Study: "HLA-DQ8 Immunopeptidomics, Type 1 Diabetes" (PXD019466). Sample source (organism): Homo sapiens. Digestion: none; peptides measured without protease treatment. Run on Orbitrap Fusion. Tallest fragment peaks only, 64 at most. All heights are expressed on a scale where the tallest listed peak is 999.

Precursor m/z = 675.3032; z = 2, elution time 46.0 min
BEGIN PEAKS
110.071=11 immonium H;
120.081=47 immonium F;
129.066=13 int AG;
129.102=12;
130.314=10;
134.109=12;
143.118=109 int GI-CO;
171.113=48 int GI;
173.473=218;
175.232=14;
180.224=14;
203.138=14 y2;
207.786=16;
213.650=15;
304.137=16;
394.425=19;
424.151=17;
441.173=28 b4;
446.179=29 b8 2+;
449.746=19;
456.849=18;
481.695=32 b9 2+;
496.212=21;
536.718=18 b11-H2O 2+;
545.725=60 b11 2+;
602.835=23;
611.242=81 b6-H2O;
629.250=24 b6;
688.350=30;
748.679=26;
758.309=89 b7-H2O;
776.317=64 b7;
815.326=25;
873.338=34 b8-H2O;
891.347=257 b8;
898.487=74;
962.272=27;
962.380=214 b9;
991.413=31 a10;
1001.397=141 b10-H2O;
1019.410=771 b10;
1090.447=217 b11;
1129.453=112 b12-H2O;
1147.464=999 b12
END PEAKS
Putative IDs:
1. DTHSSTFDAGAGIA | confident
PTMs: none | Mass error: +1.7 ppm | Bond coverage: 8 of 13 | Measured neutral mass: 1348.592 Da | Stretches of unproven order: D1-S4, S5-T6, I13-A14